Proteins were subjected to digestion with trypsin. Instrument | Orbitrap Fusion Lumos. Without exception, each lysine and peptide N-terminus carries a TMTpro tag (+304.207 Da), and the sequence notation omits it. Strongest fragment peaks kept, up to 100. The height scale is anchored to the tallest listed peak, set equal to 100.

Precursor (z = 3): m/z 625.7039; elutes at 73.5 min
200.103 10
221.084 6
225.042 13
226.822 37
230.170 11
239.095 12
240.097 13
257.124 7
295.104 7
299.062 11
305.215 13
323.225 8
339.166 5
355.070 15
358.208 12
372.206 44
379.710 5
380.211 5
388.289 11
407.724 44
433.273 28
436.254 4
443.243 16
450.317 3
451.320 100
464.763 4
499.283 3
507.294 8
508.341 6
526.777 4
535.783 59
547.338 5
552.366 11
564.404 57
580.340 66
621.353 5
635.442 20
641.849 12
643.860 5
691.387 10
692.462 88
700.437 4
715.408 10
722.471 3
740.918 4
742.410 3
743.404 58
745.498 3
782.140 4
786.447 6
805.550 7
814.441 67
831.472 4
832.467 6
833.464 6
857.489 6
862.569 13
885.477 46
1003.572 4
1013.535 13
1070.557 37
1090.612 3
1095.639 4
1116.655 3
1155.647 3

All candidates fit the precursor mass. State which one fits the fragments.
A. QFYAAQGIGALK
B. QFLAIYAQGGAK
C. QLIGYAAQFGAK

Option A. Number of matched b and y ions: 13 for A, 3 for B and 2 for C.

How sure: near certain, 99%
Marked peaks:
ion	m/z
y1	451.320
y4	692.462
b4	814.441
b2	580.340
b3	743.404
y2	564.404
b5	885.477
b7	1070.557
b1	433.273
y3	635.442
cleaved tag	305.215
b6	1013.535
y6	862.569
AQ internal	200.103
a3	715.408
y5	805.550
AQG internal	257.124
a4	786.447
a5	857.489